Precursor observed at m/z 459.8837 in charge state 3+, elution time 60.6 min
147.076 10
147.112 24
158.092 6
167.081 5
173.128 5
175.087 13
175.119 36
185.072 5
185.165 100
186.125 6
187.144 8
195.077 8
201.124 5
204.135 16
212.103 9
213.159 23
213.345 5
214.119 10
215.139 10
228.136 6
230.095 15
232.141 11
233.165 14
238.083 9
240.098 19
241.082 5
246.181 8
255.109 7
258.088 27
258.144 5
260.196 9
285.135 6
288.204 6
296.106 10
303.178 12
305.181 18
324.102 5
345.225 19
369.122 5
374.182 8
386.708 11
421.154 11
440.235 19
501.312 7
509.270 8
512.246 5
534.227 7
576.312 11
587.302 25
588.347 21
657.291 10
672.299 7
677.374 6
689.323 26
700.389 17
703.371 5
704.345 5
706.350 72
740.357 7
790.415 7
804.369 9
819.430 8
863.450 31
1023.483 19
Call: EQPC(cam)YIFHQR
Confidence: 0.99
Chemical formula: C61H88N18O17S; Calculated mass: 1376.6296 Da; Error: -0.2 ppm; Bonds covered: 8 of 9; Source protein: Large ribosomal subunit protein mL37 (Mrpl37, Q6AXT0); Observed mass: 1376.629 Da
Peak labels: 175.119: y1; 303.178: y2; 440.235: y3; 587.302: y4; 700.389: y5; 863.450: y6; 1023.483: y7; 512.246: y7^2; 374.182: y8^3; 158.092: y1-NH3; 240.098: b2-H2O; 241.082: b2-NH3; 689.323: parent^2; 421.154: PC(cam)Y internal

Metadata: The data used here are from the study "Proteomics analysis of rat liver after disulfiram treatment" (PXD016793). Derived from Rattus norvegicus. Sample details: strain: Sprague-Dawley; material: liver; treatment: none (standard diet alone); dose: 0 mg/kg body weight; medium: standard diet; time: 12 weeks. Cleaved with trypsin. The spectra come from Q Exactive, and fragmentation was by HCD.